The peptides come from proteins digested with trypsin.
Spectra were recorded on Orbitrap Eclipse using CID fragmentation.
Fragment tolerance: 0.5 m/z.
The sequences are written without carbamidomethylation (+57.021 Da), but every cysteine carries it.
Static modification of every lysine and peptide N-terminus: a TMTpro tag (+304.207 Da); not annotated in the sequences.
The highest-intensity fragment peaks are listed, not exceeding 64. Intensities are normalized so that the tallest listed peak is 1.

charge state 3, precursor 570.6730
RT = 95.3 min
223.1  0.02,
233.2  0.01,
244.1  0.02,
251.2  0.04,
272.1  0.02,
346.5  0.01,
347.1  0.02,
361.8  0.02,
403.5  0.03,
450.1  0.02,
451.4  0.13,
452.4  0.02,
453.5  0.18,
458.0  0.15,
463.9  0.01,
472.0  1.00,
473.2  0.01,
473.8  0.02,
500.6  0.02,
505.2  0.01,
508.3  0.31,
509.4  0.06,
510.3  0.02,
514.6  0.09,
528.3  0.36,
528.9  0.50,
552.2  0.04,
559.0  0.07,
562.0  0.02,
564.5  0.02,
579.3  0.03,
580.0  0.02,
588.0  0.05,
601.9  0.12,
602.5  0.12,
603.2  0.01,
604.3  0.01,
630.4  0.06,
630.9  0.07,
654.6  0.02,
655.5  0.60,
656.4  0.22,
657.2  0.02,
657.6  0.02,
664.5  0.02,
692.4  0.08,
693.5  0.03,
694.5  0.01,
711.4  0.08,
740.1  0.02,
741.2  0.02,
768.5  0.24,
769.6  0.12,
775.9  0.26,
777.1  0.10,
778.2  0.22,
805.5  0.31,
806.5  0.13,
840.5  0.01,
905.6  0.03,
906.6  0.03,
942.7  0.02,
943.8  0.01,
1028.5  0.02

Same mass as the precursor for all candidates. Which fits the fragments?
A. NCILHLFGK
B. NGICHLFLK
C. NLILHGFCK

A
Series b and y, matched ions: 14 for A, 5 for B and 2 for C.

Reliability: almost certain, 99%
Peaks accounted for: b4++ at 403.5, y1+ at 451.4, y1+ 13C at 452.4, y5++ at 453.5, b5++ at 472.0, y2+ at 508.3, y2+ 13C at 509.4, b6++ at 528.3, b2+ at 579.3, b7++ at 601.9, b8++ at 630.4, y3+ at 655.5, y3+ 13C at 656.4, b3+ at 692.4, b3+ 13C at 693.5, y4+ at 768.5, y4+ 13C at 769.6, b4+ at 805.5, b4+ 13C at 806.5, y5+ at 905.6, y5+ 13C at 906.6